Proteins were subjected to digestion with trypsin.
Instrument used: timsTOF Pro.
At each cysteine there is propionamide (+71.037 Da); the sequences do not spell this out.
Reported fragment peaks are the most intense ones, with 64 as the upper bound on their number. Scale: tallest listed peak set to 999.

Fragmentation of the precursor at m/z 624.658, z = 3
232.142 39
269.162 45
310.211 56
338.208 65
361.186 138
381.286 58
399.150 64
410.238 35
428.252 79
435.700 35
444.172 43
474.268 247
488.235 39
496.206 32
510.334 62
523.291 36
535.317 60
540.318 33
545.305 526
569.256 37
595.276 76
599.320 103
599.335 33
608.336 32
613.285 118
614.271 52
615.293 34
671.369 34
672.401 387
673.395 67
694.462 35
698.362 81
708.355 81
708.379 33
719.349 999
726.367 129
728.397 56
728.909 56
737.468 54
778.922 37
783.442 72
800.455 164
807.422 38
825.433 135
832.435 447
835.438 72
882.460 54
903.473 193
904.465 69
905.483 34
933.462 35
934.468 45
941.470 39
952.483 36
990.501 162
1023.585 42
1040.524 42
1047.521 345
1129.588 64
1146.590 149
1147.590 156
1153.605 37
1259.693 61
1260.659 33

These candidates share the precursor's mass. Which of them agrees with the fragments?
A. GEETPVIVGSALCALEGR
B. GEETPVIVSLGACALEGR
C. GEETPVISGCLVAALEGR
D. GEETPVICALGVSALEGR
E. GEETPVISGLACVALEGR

The answer is A.

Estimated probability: 99%
Peak annotations: 232.142 is y2; 361.186 is y3; 474.268 is y4; 545.305 is y5; 719.349 is y6; 832.435 is y7; 903.473 is y8; 990.501 is y9; 1047.521 is y10; 1146.590 is y11; 1259.693 is y12; 728.397 is y14++; 778.922 is y15++; 613.285 is b6; 726.367 is b7; 825.433 is b8; 882.460 is b9; 1040.524 is b11; 1153.605 is b12; 1129.588 is y11-NH3; 671.369 is y13-NH3++; 399.150 is b4-H2O; 496.206 is b5-H2O; 595.276 is b6-H2O; 708.355 is b7-H2O; 807.422 is b8-H2O; 310.211 is internal-PVI; 1147.590 is y11 iso1